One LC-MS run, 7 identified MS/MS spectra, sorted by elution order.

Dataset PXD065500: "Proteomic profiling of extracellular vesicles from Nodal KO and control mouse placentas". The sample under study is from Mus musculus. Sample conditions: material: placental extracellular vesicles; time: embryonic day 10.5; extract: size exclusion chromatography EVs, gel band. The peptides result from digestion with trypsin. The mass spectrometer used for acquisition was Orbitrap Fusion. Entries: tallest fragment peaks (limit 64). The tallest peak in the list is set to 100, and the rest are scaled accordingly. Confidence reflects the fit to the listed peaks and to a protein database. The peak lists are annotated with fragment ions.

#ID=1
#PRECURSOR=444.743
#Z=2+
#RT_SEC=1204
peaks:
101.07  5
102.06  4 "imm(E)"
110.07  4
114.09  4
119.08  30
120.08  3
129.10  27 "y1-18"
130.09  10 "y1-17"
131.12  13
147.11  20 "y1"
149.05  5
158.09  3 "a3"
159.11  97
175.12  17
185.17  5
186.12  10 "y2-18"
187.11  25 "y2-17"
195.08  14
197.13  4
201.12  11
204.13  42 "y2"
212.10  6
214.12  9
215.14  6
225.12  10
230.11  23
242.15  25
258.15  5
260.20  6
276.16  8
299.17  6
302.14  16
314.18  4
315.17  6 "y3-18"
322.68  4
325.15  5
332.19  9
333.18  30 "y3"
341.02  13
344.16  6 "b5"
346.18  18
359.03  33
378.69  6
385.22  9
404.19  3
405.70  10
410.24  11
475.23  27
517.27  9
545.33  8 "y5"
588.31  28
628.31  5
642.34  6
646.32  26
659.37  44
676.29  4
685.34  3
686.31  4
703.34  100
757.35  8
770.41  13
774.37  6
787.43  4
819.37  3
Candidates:
* GGAASLVEGK - fairly confident
* TQNVLGEK - doubtful

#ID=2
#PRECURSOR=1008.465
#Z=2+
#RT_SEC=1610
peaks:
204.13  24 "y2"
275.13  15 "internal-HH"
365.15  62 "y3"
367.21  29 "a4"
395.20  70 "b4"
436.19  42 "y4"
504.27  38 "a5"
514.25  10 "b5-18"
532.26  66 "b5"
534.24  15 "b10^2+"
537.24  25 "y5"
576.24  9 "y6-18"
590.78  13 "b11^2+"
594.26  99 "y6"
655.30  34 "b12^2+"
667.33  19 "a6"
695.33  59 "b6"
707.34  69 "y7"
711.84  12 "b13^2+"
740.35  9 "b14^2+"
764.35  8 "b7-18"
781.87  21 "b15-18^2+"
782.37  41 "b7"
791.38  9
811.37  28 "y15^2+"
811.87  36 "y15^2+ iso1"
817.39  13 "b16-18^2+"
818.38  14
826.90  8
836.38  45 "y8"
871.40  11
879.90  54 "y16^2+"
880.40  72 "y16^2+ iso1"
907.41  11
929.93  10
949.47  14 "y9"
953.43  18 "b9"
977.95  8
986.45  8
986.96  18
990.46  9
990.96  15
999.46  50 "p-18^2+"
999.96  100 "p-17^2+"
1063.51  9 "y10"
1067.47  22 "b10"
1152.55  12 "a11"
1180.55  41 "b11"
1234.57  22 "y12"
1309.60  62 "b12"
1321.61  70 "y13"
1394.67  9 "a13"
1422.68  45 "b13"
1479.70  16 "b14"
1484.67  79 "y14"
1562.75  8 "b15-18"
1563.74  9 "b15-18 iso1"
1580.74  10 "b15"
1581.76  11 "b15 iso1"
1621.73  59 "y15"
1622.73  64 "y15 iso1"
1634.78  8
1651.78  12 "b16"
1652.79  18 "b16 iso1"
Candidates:
* TGVHHYSGNNIELGTAC[+58.0055]GK - fairly confident

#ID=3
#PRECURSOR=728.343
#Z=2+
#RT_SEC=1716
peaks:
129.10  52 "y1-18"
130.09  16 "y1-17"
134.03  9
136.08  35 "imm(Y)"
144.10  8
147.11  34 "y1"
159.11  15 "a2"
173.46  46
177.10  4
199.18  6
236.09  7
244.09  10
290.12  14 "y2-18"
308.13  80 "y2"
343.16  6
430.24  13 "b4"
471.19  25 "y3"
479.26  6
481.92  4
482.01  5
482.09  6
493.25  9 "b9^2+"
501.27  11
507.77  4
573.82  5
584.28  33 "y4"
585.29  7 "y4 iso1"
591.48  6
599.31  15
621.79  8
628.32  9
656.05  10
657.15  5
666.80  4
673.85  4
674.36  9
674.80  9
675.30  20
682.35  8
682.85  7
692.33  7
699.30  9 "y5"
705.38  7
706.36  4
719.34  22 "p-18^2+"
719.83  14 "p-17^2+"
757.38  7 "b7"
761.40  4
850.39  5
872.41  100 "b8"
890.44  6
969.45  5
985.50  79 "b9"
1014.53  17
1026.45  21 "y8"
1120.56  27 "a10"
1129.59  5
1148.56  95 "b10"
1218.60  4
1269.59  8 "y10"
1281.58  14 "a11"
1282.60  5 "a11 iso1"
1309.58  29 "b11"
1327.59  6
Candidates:
* SVSRPTEDLYC[+58.0055]K - fairly confident

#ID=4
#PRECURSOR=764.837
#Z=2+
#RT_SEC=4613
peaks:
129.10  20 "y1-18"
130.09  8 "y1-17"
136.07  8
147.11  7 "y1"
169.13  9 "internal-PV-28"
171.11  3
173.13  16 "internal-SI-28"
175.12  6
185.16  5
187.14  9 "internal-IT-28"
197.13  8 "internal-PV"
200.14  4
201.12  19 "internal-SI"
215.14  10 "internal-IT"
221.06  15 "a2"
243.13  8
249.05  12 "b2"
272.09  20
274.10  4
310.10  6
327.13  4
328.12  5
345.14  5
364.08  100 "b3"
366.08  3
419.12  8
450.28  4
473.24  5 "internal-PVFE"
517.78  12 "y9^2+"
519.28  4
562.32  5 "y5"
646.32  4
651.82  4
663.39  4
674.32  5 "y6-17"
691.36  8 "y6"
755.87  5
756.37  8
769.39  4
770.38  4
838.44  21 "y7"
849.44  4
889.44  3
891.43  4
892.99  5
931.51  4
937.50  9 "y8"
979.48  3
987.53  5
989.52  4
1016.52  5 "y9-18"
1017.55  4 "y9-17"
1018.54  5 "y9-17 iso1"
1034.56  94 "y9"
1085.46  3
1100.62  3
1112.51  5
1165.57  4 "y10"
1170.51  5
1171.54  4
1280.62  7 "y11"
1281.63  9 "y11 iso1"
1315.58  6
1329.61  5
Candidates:
* SC[+58.0055]DMPVFENSITK - fairly confident

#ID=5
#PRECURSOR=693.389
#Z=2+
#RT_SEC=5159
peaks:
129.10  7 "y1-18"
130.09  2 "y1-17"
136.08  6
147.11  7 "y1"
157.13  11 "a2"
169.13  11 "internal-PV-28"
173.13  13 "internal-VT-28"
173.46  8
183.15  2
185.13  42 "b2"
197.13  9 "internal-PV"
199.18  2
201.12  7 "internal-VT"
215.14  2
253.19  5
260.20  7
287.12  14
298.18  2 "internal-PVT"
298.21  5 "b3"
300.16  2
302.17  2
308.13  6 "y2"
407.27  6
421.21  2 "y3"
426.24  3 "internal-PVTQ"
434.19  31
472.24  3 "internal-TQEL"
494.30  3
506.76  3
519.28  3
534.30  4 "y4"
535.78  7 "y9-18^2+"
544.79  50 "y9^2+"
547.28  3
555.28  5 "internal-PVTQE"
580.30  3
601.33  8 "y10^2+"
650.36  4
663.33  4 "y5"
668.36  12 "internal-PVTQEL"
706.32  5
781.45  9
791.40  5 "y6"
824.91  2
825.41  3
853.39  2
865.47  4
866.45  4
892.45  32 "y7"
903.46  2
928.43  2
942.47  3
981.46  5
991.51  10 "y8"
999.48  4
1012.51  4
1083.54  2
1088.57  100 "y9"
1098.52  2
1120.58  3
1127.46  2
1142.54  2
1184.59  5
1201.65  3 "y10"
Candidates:
* IAIPVTQELIC[+58.0055]K - fairly confident

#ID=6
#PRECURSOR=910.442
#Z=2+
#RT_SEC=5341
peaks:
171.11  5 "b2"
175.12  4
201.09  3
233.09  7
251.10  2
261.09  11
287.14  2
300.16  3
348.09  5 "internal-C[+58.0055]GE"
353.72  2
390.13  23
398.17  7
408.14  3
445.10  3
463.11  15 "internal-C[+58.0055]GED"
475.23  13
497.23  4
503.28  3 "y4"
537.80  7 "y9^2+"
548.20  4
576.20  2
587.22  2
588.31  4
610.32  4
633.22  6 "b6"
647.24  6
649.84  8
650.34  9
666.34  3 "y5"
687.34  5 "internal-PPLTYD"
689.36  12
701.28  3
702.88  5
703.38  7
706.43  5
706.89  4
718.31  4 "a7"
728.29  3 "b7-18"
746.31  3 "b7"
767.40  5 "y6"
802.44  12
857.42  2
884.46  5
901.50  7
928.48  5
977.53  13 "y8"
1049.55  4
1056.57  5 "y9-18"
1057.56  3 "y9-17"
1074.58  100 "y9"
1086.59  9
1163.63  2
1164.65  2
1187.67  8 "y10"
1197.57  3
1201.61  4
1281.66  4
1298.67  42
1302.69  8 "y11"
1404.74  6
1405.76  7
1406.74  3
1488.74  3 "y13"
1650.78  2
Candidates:
* AVC[+58.0055]GEDLPPLTYDQLK - fairly confident

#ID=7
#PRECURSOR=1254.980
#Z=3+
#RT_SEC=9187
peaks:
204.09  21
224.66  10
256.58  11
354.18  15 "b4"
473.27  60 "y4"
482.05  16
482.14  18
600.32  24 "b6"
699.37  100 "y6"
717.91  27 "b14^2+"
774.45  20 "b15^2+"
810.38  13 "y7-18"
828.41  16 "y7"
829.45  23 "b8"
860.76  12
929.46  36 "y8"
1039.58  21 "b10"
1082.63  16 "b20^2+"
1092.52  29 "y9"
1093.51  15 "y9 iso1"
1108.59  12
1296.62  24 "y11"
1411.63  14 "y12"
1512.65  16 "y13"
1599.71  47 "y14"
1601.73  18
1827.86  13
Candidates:
* APNAFVTKPLGPLQIFLENLSTDGFYTEPEPTQK - fairly confident